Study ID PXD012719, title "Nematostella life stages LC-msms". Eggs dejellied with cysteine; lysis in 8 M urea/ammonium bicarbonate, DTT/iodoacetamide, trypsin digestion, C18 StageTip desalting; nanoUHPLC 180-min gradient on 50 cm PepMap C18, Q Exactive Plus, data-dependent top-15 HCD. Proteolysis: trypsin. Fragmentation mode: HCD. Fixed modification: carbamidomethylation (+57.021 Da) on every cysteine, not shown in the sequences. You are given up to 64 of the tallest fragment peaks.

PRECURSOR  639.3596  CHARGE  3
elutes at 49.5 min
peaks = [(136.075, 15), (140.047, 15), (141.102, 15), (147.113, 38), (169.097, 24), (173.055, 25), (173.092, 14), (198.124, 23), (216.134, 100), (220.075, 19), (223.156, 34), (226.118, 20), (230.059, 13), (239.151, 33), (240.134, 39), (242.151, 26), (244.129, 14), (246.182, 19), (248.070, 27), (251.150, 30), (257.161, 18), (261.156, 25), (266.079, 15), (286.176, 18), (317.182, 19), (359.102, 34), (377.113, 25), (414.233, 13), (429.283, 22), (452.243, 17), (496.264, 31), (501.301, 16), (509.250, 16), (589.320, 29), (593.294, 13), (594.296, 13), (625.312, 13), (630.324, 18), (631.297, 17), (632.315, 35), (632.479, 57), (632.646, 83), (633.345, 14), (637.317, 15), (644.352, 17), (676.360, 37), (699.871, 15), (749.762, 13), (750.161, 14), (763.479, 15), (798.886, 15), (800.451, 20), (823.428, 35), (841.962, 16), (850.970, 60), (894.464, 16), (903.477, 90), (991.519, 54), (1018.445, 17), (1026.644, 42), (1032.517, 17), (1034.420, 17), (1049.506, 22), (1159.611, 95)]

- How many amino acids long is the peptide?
  The peptide has 19 residues.

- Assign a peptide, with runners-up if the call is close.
  SKTAIQKPAPAFSGTAVNK
Estimated probability: 99%
Other candidates: none

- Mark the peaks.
  141.102 → PA-CO internal
147.113 → y1
169.097 → PA internal
173.092 → TA internal
198.124 → b2-H2O
216.134 → b2
240.134 → APA internal
242.151 → b5-H2O^2
244.129 → y2-NH3
257.161 → QK internal
261.156 → y2
286.176 → TAI internal
317.182 → b3
414.233 → y4-NH3
496.264 → y10^2
501.301 → b5
644.352 → y13^2
676.360 → y7
699.871 → y14-NH3^2
800.451 → y16^2
823.428 → y8
841.962 → y17-H2O^2
850.970 → y17^2
894.464 → y9
991.519 → y10
1159.611 → y12

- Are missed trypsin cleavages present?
  The sequence shows 1: after K2.

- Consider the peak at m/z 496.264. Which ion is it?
  m/z 496.264 is identified as y10^2, representing the last 10 residues (PAFSGTAVNK), charge 2+.

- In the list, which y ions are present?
  y1, y2, y7, y8, y9, y10, y12, y13, y16 and y17.

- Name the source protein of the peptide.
  thioredoxin-dependent peroxiredoxin (NEMVEDRAFT_v1g198315, A7RK73), residues 2 to 20.